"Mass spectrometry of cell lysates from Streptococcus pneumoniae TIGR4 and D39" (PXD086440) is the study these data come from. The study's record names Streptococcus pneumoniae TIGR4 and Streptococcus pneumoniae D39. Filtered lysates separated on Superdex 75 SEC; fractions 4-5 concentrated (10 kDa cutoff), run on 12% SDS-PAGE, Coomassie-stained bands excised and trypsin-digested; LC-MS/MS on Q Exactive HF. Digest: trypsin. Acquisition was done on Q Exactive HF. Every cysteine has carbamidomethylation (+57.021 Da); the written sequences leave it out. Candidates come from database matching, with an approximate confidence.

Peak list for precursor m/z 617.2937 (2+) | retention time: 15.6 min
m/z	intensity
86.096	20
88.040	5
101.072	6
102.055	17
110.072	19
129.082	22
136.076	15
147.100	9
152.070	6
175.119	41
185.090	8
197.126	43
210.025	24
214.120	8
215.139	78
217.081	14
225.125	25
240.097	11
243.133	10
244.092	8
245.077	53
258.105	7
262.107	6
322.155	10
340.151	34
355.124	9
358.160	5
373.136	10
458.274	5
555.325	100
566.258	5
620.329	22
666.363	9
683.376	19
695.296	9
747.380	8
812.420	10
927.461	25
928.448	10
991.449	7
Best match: EIDEQPTVM(+15.99)R (0.99)
PTMs: oxidation on M9
Theoretical neutral mass: 1232.5707 Da
Error: +1.7 ppm
Bonds covered: 5 of 9
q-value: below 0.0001
From protein: Glutamine--fructose-6-phosphate aminotransferase [isomerizing] (glmS, Q97SQ9)
Residues: 255-264
Organism: Streptococcus pneumoniae
Order taken from the database: E1-I2, Q5-V8
Interpreted peaks: 86.096 -> immonium L/I, 88.040 -> immonium D, 101.072 -> immonium Q, 102.055 -> a1, 175.119 -> y1, 215.139 -> a2, 225.125 -> b2-18, 243.133 -> b2, 322.155 -> y2, 340.151 -> b3-18, 355.124 -> DEQ-18 internal, 358.160 -> b3, 373.136 -> DEQ internal, 458.274 -> y4-64, 555.325 -> y5-64, 747.380 -> y6, 812.420 -> y7-64, 991.449 -> y8